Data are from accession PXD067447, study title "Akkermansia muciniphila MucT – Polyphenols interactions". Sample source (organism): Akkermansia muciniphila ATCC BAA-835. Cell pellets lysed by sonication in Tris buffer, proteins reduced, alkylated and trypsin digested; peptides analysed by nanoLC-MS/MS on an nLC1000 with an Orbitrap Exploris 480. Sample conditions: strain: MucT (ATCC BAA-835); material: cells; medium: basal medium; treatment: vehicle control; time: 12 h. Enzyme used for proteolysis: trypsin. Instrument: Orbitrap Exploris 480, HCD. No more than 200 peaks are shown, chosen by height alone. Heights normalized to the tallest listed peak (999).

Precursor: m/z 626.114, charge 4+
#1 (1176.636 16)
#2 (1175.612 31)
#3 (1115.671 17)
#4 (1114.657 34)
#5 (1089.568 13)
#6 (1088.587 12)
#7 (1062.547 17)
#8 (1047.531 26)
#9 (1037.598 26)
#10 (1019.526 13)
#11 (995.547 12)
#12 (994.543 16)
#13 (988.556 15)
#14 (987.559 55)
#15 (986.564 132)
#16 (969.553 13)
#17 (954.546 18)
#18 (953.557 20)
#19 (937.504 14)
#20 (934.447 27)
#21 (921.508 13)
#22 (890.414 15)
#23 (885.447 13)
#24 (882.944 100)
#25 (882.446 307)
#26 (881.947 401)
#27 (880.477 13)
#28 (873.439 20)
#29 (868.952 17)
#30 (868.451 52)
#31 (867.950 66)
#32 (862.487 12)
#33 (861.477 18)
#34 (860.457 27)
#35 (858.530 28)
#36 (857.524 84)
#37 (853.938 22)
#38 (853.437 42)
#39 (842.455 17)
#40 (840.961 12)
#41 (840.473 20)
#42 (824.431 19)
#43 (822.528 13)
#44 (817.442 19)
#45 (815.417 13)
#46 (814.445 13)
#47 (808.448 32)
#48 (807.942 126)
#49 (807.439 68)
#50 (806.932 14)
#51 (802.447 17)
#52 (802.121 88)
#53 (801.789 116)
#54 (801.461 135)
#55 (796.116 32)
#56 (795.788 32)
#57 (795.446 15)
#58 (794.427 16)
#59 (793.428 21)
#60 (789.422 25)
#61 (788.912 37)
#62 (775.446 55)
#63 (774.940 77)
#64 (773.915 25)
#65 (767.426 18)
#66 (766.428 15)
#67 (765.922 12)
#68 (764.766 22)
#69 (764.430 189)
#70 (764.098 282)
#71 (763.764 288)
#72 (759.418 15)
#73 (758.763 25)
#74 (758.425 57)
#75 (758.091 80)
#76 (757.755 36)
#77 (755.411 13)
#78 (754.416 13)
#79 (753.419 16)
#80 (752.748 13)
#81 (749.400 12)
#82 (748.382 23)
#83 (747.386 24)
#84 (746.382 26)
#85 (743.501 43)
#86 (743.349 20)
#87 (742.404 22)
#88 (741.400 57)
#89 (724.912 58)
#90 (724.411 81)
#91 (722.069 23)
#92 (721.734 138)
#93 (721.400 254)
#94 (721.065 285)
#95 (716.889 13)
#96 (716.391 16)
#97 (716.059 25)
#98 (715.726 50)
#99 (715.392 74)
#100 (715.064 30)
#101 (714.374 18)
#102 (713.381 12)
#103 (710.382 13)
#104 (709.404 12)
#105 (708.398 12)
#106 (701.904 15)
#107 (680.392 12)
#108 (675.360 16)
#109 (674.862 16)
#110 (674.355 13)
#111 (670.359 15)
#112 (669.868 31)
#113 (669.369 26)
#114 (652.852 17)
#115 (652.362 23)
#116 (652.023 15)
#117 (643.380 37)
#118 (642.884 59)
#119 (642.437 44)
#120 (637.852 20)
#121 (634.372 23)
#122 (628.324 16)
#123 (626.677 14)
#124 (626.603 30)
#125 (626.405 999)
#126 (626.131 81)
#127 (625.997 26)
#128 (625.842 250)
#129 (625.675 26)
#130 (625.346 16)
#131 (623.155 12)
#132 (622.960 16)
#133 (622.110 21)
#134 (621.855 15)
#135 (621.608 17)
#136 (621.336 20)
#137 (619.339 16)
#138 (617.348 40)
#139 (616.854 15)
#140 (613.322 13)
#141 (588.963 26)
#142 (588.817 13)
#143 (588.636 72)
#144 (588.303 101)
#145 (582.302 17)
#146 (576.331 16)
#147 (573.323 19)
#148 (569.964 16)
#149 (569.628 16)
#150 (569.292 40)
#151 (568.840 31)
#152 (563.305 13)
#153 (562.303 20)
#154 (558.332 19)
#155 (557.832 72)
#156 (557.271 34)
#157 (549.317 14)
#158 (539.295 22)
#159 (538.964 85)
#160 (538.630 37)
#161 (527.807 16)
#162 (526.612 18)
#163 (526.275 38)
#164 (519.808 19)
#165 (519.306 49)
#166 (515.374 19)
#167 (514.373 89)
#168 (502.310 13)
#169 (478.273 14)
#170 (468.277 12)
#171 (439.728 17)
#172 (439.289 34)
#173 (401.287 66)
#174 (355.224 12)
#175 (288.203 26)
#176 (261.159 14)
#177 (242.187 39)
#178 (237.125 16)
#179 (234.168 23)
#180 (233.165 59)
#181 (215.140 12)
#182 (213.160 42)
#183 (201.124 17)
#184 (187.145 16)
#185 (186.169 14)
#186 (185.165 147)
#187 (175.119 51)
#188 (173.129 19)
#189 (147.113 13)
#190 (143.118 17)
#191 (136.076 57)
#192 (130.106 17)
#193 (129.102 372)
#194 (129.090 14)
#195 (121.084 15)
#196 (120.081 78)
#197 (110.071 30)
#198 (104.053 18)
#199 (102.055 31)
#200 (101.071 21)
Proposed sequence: VLKPRDLMTYGLKENTQLILR - 0.99
Monoisotopic mass: 2500.4199 Da; Cleavages seen: 17 of 20; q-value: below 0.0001; From protein: Sugar transferase (Amuc_2080, B2UPB8); Protein's organism: Akkermansia muciniphila; Observed mass: 2500.427 Da
Annotated peaks: {"175.119": "y(1)", "288.203": "y(2)", "401.287": "y(3)", "514.373": "y(4)", "642.437": "y(5)", "857.524": "y(7)", "986.564": "y(8)", "1114.657": "y(9)", "557.832": "y(9) 2+", "642.884": "y(11) 2+", "724.411": "y(12) 2+", "774.940": "y(13) 2+", "840.473": "y(14) 2+", "721.065": "y(18) 3+", "763.764": "y(19) 3+", "801.461": "y(20) 3+", "213.160": "b(2)", "355.224": "b(6) 2+", "822.528": "b(7)", "953.557": "b(8)", "527.807": "b(9) 2+", "637.852": "b(11) 2+", "994.543": "b(17) 2+", "969.553": "y(8)-NH3", "549.317": "y(9)-NH3 2+", "634.372": "y(11)-NH3 2+", "766.428": "y(13)-NH3 2+", "468.277": "b(8)-H2O 2+", "1037.598": "b(9)-NH3", "814.445": "b(14)-NH3 2+", "921.508": "b(16)-H2O 2+", "185.165": "a(2)", "621.608": "precursor-H2O 4+", "621.855": "precursor-NH3 4+", "101.071": "immonium Q", "102.055": "immonium E", "104.053": "immonium M", "136.076": "immonium Y", "186.169": "a(2) M+1", "515.374": "y(4) M+1", "558.332": "y(9) 2+ M+1", "622.110": "precursor-NH3 4+ M+1", "721.400": "y(18) 3+ M+1", "721.734": "y(18) 3+ M+2", "722.069": "y(18) 3+ M+3", "724.912": "y(12) 2+ M+1", "764.098": "y(19) 3+ M+1", "764.430": "y(19) 3+ M+2", "764.766": "y(19) 3+ M+3", "775.446": "y(13) 2+ M+1", "801.789": "y(20) 3+ M+1", "802.121": "y(20) 3+ M+2", "858.530": "y(7) M+1", "987.559": "y(8) M+1", "988.556": "y(8) M+2"}